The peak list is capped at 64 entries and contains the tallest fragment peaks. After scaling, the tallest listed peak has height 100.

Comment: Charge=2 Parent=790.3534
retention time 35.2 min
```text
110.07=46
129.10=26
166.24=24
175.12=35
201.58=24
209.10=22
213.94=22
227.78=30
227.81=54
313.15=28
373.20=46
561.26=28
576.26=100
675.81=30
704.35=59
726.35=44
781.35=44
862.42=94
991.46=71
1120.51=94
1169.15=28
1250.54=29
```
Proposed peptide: AGTTEEEASKGSC(+57.02)PR - 99%
Modifications: carbamidomethylation on C13
Calculated monoisotopic mass: 1578.6944 Da
Precursor error: -1.4 ppm
Share of listed intensity explained: 57%
Bonds covered: 7 of 14
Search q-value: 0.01
Protein match: Diacylglycerol kinase theta (Dgkq, Q6P5E8)
Position in protein: 358-372
Assigned peaks: 576.26 (y5); 1120.51 (y10); 862.42 (y8); 991.46 (y9); 704.35 (y6); 781.35 (p-18^2); 175.12 (y1); 675.81 (y12^2); 313.15 (b4-18)

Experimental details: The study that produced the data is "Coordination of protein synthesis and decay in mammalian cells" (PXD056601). Species sampled: Mus musculus. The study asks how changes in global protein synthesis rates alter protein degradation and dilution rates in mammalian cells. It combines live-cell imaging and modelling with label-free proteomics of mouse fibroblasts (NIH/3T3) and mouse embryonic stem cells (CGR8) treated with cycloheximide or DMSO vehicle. The digesting enzyme was trypsin. Run on Orbitrap Exploris 480, fragmented with HCD.